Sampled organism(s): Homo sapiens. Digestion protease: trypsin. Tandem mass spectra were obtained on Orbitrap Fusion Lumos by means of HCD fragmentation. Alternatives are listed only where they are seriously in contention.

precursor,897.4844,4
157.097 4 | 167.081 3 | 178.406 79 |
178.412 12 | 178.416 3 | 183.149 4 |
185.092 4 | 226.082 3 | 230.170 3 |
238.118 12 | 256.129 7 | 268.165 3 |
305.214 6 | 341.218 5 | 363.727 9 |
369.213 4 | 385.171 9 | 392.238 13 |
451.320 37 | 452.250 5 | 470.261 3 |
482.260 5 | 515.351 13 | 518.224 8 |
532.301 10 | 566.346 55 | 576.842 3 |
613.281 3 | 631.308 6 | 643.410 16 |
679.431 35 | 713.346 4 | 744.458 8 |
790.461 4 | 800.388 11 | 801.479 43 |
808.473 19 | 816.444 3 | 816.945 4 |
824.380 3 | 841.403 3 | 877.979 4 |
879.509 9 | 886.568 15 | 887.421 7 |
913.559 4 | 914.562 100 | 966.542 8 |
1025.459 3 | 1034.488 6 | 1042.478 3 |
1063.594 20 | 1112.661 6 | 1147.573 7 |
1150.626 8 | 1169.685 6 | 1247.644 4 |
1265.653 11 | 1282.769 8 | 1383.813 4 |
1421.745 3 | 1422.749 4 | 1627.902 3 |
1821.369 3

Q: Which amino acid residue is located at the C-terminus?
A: Lysine (K)

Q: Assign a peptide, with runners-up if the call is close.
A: (tmtpro)-PLQTGLPTGLTENQSGGPLGVDSPSAELDK(tmtpro)
Reliability: very high, 99%

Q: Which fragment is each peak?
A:
mz,ion
451.320,y1
566.346,y2
679.431,y3
808.473,y4
879.509,y5
966.542,y6
1063.594,y7
532.301,y7(2+)
1150.626,y8
1265.653,y9
1421.745,y11
816.444,y13(2+)
515.351,b2
643.410,b3
744.458,b4
801.479,b5
914.562,b6
1112.661,b8
1169.685,b9
1282.769,b10
1383.813,b11
790.461,y4-18
1247.644,y9-18
886.568,a6
157.097,internal GV
167.081,internal SP-18
185.092,internal SP
238.118,internal PTG-18
256.129,internal PTG
268.165,internal GLP
369.213,internal TGLP
385.171,internal PSAE
470.261,internal PTGLT
482.260,internal PLGVD
613.281,internal PSAELD
305.214,tag ion
816.945,y13(2+) M+1
1422.749,y11 M+1

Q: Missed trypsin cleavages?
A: None present.

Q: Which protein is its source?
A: Polyhomeotic-like protein 1 (PHC1, P78364), residues 764 to 793.

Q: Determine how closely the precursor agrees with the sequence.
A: The m/z should be 897.4829 in theory, so the error is +1.7 ppm.